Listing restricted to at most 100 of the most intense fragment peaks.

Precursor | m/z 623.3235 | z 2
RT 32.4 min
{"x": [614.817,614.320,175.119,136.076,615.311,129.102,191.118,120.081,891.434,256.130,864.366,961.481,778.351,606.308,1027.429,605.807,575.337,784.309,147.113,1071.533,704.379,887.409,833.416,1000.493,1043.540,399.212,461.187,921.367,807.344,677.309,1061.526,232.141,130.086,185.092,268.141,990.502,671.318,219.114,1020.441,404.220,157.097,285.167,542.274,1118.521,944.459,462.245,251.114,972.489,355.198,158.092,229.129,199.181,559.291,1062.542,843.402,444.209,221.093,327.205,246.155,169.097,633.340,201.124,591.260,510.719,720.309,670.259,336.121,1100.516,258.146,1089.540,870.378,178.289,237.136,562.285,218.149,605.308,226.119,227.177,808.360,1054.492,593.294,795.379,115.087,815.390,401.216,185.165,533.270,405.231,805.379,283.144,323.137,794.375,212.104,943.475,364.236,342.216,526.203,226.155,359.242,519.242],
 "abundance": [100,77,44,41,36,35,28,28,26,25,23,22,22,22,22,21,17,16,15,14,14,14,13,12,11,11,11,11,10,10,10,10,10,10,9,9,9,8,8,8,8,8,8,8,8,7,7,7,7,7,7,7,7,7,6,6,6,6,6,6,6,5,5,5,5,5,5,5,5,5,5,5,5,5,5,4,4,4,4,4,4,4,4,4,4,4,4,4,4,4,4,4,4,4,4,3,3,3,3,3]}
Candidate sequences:
1. QRQEELCLAR, confident, 99%
Formula: C50H88N18O17S | Bond coverage: 9 of 9 | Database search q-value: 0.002 | Species: Zalophus californianus | Precursor neutral mass: 1244.632 Da | Residues the ladder does not order: none
Peak identities: y1-NH3 158.092 | y1 175.119 | y2-NH3 229.129 | y2 246.155 | b2-NH3 268.141 | b2 285.167 | y3-NH3 342.216 | y3 359.242 | b7++ 444.209 | y4 462.245 | b4 542.274 | y9++ 559.291 | y5 575.337 | parent-H2O++ 614.320 | parent-NH3++ 614.817 | b5 671.318 | y6 704.379 | y7 833.416 | b7-NH3 870.378 | b7 887.409 | y8-H2O 943.475 | y8-NH3 944.459 | y8 961.481 | b8 1000.493 | a9 1043.540 | b9-NH3 1054.492 | b9 1071.533

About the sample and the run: The sample is from Zalophus californianus. Post-mortem CSF (100 µg protein) lysed in SDS/TEAB, reduced with DTT, alkylated with chloroacetamide, S-Trap trypsin digestion, C18 cleanup; nano-LC C18 65 min gradient on Orbitrap Fusion Lumos, positive mode, DDA with HCD. Sample details: material: cerebrospinal fluid; setting: stranded animals in rehabilitation, collected post-mortem. Digestion protease: trypsin. Acquired on Orbitrap Fusion Lumos.